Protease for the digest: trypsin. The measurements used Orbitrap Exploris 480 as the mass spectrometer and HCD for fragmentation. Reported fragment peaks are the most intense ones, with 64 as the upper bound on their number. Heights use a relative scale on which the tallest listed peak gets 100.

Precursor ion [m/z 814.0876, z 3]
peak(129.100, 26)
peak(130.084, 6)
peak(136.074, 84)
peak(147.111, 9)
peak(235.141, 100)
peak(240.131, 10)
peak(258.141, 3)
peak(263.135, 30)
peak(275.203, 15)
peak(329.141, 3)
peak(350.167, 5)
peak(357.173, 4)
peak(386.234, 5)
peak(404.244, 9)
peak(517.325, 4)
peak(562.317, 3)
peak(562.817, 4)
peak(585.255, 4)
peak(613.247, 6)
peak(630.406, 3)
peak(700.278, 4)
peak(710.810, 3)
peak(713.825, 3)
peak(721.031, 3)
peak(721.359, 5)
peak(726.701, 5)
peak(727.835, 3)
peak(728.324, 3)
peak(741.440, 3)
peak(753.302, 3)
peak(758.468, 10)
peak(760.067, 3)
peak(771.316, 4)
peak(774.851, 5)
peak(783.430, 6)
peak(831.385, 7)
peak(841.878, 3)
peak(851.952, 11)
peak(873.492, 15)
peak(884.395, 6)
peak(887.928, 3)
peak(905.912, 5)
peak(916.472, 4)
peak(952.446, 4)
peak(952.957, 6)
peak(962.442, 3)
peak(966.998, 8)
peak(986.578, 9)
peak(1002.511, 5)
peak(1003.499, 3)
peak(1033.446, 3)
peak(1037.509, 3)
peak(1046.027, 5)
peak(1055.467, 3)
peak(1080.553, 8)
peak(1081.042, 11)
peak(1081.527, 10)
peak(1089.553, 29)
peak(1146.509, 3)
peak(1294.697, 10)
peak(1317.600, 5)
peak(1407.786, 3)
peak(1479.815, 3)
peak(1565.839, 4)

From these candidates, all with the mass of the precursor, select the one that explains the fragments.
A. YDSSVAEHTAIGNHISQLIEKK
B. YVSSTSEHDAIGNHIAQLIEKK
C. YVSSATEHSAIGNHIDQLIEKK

C; YVSSATEHSAIGNHIDQLIEKK. Matched b and y fragment ions: 8 for A, 13 for B and 26 for C.

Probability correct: 99%
Peaks accounted for:
129.100,y1-H2O
130.084,y1-NH3
136.074,immonium Y
147.111,y1
235.141,a2
240.131,int. EK-H2O
258.141,int. EK
263.135,b2
275.203,y2
350.167,b3
357.173,int. IDQ
386.234,y3-H2O
404.244,y3
517.325,y4
562.317,y9 2+
562.817,y9 2+ iso1
630.406,y5
726.701,y20 3+
727.835,b14 2+
741.440,y6-NH3
758.468,y6
783.430,y14 2+
841.878,b16 2+
851.952,y15 2+
873.492,y7
905.912,b17 2+
916.472,y16 2+
962.442,b18 2+
966.998,y17 2+
986.578,y8
1002.511,y18 2+
1033.446,b10
1037.509,y19-NH3 2+
1046.027,y19 2+
1080.553,y20-H2O 2+
1081.042,y20-NH3 2+
1089.553,y20 2+
1146.509,b11
1294.697,y11
1317.600,b13
1407.786,y12
1565.839,y14